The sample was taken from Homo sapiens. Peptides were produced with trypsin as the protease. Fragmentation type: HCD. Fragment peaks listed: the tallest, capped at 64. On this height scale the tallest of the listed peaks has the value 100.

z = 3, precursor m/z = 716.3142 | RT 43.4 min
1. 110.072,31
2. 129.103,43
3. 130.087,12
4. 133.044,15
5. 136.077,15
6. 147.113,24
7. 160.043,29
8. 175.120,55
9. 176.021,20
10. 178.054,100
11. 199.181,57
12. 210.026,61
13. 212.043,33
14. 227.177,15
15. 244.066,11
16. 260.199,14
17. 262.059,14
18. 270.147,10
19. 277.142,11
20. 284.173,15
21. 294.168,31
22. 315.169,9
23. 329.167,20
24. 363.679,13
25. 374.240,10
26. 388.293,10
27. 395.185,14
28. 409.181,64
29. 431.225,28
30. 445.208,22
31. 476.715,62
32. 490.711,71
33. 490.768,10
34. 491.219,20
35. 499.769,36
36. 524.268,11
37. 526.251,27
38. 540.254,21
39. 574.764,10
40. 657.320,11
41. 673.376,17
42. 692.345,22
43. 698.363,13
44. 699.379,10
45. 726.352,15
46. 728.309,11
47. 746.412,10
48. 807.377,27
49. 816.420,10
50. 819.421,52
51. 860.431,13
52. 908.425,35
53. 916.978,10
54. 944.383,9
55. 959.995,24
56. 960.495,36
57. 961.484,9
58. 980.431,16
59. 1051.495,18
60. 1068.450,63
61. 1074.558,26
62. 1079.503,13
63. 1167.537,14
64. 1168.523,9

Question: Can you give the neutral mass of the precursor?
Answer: From (m/z − 1.00728) × 3 we get 2145.921 Da.

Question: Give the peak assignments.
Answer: 110.072 is imm H, 129.103 is y1-H2O, 130.087 is y1-NH3, 133.044 is imm C(cam), 136.077 is imm Y, 147.113 is y1, 260.199 is y2, 277.142 is b2-NH3, 294.168 is b2, 329.167 is b5^2, 374.240 is y3, 395.185 is y7-H2O^2, 409.181 is b6^2, 431.225 is b3, 490.711 is b7^2, 540.254 is b8^2, 657.320 is b5, 692.345 is y6, 728.309 is b11^2, 807.377 is y7, 908.425 is y8, 944.383 is b15^2, 980.431 is b7, 1051.495 is a8, 1068.450 is y9, 1079.503 is b8, 1167.537 is y10

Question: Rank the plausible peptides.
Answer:
#1 HRHPEC(cam)YVC(cam)TDC(cam)GTNLK (confidence 0.99)

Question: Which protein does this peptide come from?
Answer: PDZ and LIM domain protein 1 (PDLIM1, O00151), residues 278 to 294.

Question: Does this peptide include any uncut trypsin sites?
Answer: 1 missed, following R2.

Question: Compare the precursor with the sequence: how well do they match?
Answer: That is an error of +3.0 ppm, since the calculated m/z is 716.3120.

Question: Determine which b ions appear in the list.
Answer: b2, b3, b5, b6, b7, b8, b11 and b15.